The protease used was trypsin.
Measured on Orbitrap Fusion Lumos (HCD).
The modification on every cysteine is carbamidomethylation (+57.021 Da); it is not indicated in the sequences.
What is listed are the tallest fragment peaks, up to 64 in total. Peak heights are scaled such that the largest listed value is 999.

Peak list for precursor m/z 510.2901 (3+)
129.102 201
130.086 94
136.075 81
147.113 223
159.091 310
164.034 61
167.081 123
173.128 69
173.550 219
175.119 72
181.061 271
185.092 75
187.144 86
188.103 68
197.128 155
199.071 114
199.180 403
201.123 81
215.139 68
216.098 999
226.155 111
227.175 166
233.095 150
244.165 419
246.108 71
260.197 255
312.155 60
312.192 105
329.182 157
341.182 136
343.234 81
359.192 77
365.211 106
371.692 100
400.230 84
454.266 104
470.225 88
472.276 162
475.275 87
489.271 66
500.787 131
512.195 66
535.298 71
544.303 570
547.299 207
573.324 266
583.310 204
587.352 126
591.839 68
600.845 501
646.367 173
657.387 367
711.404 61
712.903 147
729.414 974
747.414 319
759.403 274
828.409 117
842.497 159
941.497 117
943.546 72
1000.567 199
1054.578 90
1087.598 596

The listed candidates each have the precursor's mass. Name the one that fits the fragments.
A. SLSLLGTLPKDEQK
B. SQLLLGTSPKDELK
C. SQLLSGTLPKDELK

Select C (SQLLSGTLPKDELK).

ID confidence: 99%
Annotated peaks: y1-H2O+ 129.102, y1-NH3+ 130.086, y1+ 147.113, int(LS-CO) 173.128, int(TL-CO) 187.144, a2+ 188.103, int(TL-H2O) 197.128, b2-NH3+ 199.071, int(LL-CO) 199.180, int(LS) 201.123, int(TL) 215.139, b2+ 216.098, int(PK) 226.155, int(LL) 227.175, int(SGT) 246.108, y2+ 260.197, b3-NH3+ 312.155, int(TLP) 312.192, b3+ 329.182, int(PKD) 341.182, int(LSGT) 359.192, y6++ 365.211, int(LPKD) 454.266, int(PKDE) 470.225, y8++ 472.276, y9++ 500.787, y10-H2O++ 535.298, y10++ 544.303, int(PKDEL) 583.310, y11-H2O++ 591.839, y11++ 600.845, y12++ 657.387, y6-H2O+ 711.404, y13-NH3++ 712.903, y6+ 729.414, y7+ 842.497, y8+ 943.546, y9+ 1000.567, y10+ 1087.598
Probably co-isolated: SAITVFPQR [z=2] - y1+ 175.119, y3+ 400.230, y4+ 547.299, y5+ 646.367, y6+ 747.414